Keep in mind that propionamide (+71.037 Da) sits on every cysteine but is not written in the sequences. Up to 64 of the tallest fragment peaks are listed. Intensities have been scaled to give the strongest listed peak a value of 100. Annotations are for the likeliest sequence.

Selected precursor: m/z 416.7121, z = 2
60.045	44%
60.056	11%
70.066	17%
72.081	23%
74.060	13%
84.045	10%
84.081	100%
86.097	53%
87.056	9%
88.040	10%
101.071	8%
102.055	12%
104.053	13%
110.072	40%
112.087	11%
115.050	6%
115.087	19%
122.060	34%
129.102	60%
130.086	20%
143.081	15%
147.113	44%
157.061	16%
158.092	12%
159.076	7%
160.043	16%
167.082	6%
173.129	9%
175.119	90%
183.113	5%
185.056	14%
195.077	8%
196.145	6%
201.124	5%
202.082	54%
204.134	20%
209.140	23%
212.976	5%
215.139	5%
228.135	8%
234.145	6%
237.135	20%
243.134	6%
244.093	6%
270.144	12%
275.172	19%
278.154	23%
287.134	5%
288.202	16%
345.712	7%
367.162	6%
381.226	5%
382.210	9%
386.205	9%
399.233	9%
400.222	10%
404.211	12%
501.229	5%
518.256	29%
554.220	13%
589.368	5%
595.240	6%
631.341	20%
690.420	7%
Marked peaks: 84.081 is K-NH3 immonium, 129.102 is y1-H2O, 202.082 is b2, 86.097 is L/I immonium, 60.045 is a1, 147.113 is y1, 518.256 is y5, 204.134 is y2, 631.341 is y6, 130.086 is y1-NH3, 275.172 is y3, 185.056 is b2-NH3, 404.211 is y4, 102.055 is E immonium, 84.045 is E-H2O immonium, 87.056 is N immonium, 386.205 is y4-H2O, 501.229 is y5-NH3
Best candidate: SNINEAGK
ID confidence: near certain
Mods: none; Formula: C33H57N11O14; Monoisotopic mass: 831.4086 Da; Matched intensity: 47%; Bonds covered: 6 of 7; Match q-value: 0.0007; From protein: T-complex 11 like 1 (TCP11L1, A0A3Q1LT06); Location: 8-15; Measured neutral mass: 831.410 Da

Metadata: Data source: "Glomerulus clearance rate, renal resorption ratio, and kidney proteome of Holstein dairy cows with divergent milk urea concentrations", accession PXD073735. The sample was prepared from Bos taurus. Experimental condition: strain: German Holstein; material: kidney cortex and medulla; medium: total mixed ration, 15% crude protein. The digestion used trypsin. MS instrument: Q Exactive HF.